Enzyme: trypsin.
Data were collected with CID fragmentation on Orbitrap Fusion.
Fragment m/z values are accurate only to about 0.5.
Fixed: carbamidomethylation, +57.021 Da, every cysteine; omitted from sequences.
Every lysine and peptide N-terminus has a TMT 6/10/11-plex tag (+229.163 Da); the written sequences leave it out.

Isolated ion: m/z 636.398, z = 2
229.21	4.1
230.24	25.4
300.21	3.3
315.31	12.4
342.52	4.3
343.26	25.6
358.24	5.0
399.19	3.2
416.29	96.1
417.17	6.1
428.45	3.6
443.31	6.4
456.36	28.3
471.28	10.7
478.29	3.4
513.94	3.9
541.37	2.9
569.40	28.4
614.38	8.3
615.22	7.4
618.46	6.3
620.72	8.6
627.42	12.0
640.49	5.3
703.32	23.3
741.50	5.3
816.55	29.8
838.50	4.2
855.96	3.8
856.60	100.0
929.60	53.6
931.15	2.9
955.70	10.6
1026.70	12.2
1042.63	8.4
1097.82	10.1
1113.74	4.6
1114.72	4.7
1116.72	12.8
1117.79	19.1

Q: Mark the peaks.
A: 416.29 = y4+, 703.32 = y7+, 816.55 = y8+, 929.60 = y9+, 343.26 = b1+, 456.36 = b2+, 569.40 = b3+, 640.49 = b4+, 741.50 = b5+, 856.60 = b6+, 955.70 = b7+, 1026.70 = b8+, 1097.82 = b9+, 229.21 = y2-NH3+, 300.21 = y3-NH3+, 399.19 = y4-NH3+, 614.38 = y6-H2O+, 838.50 = b6-H2O+, 315.31 = a1+, 428.45 = a2+, 541.37 = a3+, 627.42 = p-H2O++, 417.17 = y4+ iso1

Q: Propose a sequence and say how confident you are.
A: {"ILIATDVAAR": "99%"}

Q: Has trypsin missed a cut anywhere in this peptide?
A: It has none.

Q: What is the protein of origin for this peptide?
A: ATP-dependent rRNA helicase RRP3 (PAPYR_2533, A0ABQ8URX5), residues 321 to 330.